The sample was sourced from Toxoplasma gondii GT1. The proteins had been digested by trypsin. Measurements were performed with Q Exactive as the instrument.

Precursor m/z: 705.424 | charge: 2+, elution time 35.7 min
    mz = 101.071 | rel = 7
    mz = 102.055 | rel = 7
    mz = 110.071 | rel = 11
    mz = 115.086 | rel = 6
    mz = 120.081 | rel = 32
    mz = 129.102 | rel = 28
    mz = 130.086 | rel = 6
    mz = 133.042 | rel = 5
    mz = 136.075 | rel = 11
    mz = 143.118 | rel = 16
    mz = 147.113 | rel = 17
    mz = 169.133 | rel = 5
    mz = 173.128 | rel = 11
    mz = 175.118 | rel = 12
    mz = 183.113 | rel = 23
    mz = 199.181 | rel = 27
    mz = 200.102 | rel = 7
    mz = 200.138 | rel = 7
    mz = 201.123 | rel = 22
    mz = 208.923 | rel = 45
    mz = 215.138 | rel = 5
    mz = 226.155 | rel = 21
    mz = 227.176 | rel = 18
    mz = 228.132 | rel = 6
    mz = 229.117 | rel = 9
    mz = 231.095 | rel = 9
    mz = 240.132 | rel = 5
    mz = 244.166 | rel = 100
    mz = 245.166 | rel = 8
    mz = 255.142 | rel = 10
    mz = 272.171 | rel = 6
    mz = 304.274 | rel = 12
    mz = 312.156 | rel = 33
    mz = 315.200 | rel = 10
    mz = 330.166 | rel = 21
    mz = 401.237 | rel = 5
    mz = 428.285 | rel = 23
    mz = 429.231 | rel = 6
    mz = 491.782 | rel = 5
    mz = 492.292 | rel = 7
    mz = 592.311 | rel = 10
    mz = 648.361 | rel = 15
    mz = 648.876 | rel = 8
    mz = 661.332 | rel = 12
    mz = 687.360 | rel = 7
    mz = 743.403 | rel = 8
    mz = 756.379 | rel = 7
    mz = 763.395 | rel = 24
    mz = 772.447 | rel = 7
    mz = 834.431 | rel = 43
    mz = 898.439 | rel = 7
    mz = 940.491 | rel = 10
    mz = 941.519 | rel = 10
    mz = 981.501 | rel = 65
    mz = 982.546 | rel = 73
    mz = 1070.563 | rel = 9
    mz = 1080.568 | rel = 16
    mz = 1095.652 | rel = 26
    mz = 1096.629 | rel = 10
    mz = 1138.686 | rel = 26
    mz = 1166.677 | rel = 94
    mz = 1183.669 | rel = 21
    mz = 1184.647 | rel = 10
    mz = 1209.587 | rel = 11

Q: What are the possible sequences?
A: IILELREDIAPK
Reliability: confident
Close rivals: none close

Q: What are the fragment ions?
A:
102.055,imm E
129.102,y1-18
130.086,y1-17
147.113,y1
199.181,a2
226.155,y2-18
227.176,b2
244.166,y2
315.200,y3
428.285,y4
491.782,b8^2
648.876,y11^2
982.546,b8
1070.563,y9
1095.652,b9
1138.686,a10
1166.677,b10
1183.669,y10

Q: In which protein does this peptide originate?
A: Peptidyl-prolyl cis-trans isomerase (TGGT1_221210, A0A125YG57), residues 39 to 50.

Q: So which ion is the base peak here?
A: The peak at m/z 244.166 comes from y2, that is, the last 2 residues (PK), charge 1+.

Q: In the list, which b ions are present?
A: b2, b8, b9 and b10.